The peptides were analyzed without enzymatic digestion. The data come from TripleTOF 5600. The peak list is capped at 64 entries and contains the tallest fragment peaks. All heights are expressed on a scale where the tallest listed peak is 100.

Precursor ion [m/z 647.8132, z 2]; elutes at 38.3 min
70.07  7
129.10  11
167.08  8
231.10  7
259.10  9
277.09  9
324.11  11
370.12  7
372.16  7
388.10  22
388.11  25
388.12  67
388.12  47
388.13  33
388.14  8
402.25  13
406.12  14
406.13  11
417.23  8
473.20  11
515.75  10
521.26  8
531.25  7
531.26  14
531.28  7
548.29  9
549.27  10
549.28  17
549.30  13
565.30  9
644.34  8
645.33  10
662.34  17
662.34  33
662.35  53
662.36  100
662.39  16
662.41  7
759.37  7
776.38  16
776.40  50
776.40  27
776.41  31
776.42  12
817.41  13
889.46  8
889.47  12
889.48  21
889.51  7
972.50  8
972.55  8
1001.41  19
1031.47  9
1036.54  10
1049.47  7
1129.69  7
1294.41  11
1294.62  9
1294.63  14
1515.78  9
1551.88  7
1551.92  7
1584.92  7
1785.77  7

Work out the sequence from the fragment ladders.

A precursor at m/z 647.8132 with charge 2+ means a neutral mass of 1293.612 Da.

y series read C-terminus first; origin at water plus a proton (19.018):
y? 402.25: +383.23 = an unresolved gap
y? 565.30: +163.05 = Y
y? 662.36: +97.06 = P
y? 776.40: +114.04 = N
y? 889.48: +113.08 = L/I
y? 1036.54: +147.06 = M(+15.99)
End of the y ladder to MH+: 258.08 = perhaps E + E

b series from the N-terminal end, starting value H+ (1.007):
b2 259.10: +258.09 = perhaps E + E
b3 406.13: +147.03 = M(+15.99)
b? 1049.47: +643.34 = an unresolved gap
Mass difference, last b ion to MH+ minus H2O: 227.14 = a gap that fits A + R, or L/I + N, or Q + V (order open)

From b 1049.47, y 402.25 and the neutral mass: 156.09 = R

That gives <gap 258.09>M(+15.99)LNPYR<gap 227.14>; these steps do not settle the rest. I and L are not distinguished.

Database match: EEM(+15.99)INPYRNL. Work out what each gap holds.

- EE: calculated 258.085, observed 258.09
- NL: calculated 227.127, observed 227.14
The whole peptide comes to 1293.602 Da, against 1293.612 measured.

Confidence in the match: 0.99
Ion assignments:
a2: 231.10
b2: 259.10
b3-H2O: 388.12
y3: 402.25
b3: 406.13
PYR internal: 417.23
y4-NH3: 548.29
y4: 565.30
y5-NH3: 645.33
y5: 662.36
y6-NH3: 759.37
y6: 776.40
y7: 889.48
b8-H2O: 1031.47
y8: 1036.54
b8: 1049.47
p: 1294.62